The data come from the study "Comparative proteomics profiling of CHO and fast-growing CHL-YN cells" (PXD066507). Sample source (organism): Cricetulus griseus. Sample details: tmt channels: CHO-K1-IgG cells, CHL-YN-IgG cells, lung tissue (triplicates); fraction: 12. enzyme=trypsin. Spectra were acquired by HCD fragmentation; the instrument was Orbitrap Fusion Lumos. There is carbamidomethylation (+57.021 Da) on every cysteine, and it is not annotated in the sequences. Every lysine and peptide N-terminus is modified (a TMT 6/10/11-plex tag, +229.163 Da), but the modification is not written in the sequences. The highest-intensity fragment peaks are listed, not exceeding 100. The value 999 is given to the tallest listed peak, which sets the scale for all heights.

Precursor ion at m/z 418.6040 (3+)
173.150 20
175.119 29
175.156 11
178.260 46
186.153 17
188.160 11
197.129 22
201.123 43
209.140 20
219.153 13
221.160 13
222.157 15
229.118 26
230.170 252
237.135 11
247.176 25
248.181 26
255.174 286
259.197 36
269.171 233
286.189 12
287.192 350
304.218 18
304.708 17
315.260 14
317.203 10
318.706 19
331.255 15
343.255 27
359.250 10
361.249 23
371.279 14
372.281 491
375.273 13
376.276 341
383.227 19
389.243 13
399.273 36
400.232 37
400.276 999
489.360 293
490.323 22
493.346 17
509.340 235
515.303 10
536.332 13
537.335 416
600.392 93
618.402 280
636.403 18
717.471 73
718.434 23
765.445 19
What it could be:
* GLHVELK 0.99
Modified residues: only the fixed ones | Molecular formula: C52[13C]8H102N12[15N]2O14 | Precursor error: -0.6 ppm | Share of listed intensity explained: 83% | Bond coverage: 6 of 6 | Neutral mass: 1252.790 Da | Order not fixed by the main ion series: none
Peak identities: 201.123 (int VE-CO), 209.140 (int HV-CO), 229.118 (int VE), 230.170 (intact tag), 237.135 (int HV), 259.197 (a1), 269.171 (b3(2+)), 287.192 (b1), 318.706 (b4(2+)), 359.250 (y1-NH3), 372.281 (a2), 376.276 (y1), 383.227 (b5(2+)), 400.276 (b2), 489.360 (y2), 509.340 (a3), 537.335 (b3), 600.392 (y3-H2O), 618.402 (y3), 636.403 (b4), 717.471 (y4), 765.445 (b5)